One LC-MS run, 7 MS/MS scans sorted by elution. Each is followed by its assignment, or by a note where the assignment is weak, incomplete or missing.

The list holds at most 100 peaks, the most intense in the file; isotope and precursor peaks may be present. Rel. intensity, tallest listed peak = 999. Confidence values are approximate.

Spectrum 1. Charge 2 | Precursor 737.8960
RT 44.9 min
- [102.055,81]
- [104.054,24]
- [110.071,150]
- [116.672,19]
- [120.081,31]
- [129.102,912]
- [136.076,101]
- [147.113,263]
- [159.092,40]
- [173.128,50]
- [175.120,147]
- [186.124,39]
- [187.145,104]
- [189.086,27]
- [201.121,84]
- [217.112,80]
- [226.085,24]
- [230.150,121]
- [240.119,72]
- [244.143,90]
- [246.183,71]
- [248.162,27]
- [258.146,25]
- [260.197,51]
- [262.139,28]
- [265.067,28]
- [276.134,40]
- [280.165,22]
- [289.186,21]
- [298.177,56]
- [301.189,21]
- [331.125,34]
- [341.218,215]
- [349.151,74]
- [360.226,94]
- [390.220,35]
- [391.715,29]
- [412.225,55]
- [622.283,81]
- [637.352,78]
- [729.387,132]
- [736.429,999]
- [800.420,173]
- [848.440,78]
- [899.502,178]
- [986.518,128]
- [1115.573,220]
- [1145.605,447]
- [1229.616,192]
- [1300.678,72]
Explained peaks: 129.102 = y(1)-H2O | 147.113 = y(1) | 1115.573 = b(10) | 1229.616 = b(11) | 899.502 = b(8) | 800.420 = b(7) | 729.387 = p-NH3++ | 986.518 = b(9) | 360.226 = y(3) | 102.055 = immonium E | 1300.678 = y(12)-H2O | 246.183 = y(2) | 331.125 = internal SEN | 391.715 = b(7)-H2O++
Best match: RVNTISEVSENVK
ID confidence: 90%
PTMs: none | Calculated mass: 1473.7787 Da | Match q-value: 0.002 | Protein match: Golgi associated, gamma adaptin ear containing, ARF binding protein 2 (GGA2, A0A8V0Z1L8) | Taxon: Gallus gallus | Order not fixed by the main ion series: R1-E7

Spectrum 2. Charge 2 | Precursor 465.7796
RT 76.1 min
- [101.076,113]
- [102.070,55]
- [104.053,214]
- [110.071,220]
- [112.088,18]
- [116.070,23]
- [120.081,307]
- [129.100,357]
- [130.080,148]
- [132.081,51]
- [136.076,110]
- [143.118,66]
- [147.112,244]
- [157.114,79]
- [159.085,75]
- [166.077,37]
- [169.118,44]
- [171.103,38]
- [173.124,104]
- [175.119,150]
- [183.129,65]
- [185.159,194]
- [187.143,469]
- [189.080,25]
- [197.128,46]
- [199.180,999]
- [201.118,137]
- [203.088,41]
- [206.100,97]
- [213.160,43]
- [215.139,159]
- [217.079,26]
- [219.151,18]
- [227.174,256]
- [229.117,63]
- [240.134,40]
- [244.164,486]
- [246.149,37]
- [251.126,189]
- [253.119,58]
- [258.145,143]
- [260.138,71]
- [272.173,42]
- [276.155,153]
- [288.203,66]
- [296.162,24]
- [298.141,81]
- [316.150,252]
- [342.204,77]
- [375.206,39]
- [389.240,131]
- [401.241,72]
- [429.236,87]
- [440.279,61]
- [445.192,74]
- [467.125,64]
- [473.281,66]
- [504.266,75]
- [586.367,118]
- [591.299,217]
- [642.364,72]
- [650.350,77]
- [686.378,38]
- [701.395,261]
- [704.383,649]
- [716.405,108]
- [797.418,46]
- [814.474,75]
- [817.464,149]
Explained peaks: 199.180 = a(2) | 704.383 = y(6) | 227.174 = b(2) | 316.150 = internal LSD | 147.112 = y(1) | 591.299 = y(5) | 276.155 = y(2) | 817.464 = y(7) | 258.145 = y(2)-H2O | 389.240 = y(3) | 429.236 = internal ILSD | 298.141 = internal LSD-H2O | 504.266 = y(4) | 445.192 = internal SDLE | 686.378 = y(6)-H2O
Best match: IILSDLEK
ID confidence: 99%
PTMs: none | Calculated mass: 929.5433 Da | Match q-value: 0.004 | Protein match: Molecule interacting with CasL protein 1 (MICAL1, Q5F3F3) | Taxon: Gallus gallus | Order not fixed by the main ion series: none

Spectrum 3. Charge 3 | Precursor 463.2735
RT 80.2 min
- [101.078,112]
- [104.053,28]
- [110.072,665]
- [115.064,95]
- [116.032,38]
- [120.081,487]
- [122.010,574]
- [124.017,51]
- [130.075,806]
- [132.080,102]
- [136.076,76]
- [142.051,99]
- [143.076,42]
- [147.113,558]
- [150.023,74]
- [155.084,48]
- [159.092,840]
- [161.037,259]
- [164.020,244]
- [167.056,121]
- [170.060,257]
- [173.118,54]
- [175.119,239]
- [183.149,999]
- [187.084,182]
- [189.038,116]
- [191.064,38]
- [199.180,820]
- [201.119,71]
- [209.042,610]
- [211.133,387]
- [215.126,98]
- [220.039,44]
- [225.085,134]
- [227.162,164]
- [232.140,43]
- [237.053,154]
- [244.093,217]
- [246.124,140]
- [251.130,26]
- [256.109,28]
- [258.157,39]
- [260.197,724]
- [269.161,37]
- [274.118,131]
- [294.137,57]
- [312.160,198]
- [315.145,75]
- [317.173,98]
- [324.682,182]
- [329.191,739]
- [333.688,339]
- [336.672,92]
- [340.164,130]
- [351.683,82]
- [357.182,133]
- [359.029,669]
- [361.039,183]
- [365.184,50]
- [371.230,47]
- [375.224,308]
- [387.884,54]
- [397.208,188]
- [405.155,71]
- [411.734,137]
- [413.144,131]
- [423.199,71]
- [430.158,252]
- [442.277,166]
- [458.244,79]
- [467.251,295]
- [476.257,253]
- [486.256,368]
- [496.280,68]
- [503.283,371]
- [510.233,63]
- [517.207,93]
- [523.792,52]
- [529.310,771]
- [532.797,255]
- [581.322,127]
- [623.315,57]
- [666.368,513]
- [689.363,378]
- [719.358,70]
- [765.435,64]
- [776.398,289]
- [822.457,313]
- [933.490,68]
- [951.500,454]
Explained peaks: no ion series assigned
Best match: unassigned

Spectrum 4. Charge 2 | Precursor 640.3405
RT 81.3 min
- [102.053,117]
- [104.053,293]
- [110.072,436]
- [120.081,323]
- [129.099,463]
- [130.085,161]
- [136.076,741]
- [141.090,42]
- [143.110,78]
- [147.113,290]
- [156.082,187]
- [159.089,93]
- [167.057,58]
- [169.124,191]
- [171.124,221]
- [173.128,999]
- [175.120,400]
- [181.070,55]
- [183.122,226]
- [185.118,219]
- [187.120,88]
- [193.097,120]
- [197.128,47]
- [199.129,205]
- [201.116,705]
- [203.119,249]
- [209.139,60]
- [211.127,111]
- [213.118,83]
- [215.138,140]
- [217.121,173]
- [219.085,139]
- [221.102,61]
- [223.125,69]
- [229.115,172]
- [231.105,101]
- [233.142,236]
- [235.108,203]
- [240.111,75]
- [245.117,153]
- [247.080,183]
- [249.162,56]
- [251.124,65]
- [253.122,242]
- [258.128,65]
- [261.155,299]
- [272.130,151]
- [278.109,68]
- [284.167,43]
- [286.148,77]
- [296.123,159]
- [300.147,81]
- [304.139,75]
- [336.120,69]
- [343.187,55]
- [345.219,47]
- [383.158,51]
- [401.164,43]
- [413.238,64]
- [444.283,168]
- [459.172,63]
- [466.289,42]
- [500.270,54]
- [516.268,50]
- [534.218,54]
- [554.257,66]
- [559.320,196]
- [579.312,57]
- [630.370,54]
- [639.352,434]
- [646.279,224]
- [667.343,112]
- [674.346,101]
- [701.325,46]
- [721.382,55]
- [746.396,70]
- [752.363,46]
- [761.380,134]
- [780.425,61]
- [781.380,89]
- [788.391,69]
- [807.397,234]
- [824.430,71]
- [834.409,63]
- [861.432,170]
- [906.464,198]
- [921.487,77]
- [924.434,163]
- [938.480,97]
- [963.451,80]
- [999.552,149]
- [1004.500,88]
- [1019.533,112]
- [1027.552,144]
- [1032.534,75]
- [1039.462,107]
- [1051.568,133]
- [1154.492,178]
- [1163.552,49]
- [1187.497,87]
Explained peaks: no ion series assigned
Best match: no reliable match

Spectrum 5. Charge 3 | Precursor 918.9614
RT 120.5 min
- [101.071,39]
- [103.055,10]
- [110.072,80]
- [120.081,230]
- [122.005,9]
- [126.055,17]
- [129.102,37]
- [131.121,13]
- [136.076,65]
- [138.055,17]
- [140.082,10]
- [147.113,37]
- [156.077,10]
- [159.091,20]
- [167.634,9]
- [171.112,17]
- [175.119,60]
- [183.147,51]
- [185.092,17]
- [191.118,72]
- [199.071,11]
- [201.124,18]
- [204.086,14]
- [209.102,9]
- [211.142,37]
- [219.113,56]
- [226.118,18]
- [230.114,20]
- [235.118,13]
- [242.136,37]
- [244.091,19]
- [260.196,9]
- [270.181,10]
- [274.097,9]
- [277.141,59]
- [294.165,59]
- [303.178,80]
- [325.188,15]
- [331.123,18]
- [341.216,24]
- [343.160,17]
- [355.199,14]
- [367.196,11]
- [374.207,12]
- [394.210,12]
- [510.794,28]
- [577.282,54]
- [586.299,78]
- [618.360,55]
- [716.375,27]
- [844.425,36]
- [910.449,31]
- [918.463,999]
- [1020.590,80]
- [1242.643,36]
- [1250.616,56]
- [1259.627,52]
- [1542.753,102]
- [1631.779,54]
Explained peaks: no ion series assigned
Best match: no peptide assigned

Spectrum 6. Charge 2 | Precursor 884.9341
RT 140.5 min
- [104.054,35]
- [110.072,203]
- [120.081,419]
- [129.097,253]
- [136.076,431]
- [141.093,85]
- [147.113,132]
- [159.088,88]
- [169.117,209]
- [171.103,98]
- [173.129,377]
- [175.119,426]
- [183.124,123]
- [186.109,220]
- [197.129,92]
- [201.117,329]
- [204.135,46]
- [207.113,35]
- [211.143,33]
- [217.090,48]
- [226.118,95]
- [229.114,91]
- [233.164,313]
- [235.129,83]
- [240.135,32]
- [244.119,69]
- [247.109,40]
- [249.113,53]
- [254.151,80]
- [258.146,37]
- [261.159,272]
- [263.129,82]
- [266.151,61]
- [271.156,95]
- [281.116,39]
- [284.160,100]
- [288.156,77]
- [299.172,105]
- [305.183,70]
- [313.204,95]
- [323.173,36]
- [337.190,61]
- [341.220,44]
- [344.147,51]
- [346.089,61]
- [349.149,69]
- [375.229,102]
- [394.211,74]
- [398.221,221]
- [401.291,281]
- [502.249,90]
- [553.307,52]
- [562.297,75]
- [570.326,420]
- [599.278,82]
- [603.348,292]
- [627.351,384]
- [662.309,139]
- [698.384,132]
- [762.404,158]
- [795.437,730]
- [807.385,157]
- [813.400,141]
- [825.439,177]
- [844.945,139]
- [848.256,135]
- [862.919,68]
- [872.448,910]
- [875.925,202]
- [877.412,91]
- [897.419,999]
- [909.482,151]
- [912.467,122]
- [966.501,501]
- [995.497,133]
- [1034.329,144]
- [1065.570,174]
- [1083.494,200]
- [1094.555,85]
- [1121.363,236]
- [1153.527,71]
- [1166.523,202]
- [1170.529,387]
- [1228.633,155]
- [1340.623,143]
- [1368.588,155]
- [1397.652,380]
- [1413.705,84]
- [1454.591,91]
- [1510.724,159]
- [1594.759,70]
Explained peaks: no ion series assigned
Best match: no peptide assigned

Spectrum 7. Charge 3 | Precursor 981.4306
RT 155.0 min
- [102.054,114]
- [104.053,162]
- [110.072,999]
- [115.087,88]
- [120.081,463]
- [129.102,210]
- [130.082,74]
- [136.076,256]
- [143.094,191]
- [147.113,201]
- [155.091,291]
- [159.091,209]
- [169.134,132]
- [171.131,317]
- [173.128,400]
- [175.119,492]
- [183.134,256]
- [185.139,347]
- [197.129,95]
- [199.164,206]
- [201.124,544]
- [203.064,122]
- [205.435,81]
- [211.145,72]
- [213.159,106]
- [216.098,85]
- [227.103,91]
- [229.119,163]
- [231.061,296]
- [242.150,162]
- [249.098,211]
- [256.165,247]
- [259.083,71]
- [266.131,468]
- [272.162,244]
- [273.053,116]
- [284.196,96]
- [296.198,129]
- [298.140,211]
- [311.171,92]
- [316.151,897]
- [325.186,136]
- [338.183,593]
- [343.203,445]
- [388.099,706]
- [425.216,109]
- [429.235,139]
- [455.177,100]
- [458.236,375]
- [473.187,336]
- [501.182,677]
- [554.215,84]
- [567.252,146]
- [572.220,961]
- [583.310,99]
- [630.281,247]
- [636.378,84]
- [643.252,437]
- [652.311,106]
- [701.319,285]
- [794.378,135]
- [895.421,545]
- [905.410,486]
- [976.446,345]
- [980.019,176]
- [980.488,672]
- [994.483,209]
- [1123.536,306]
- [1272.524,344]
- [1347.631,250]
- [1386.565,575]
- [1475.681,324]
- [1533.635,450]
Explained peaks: no ion series assigned
Best match: unidentified

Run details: Material from Gallus gallus was analysed. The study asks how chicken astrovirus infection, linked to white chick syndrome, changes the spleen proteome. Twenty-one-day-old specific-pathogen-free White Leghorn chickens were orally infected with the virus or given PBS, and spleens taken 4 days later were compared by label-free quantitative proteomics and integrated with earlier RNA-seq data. The digestion used trypsin. Note that the instrument was Q Exactive.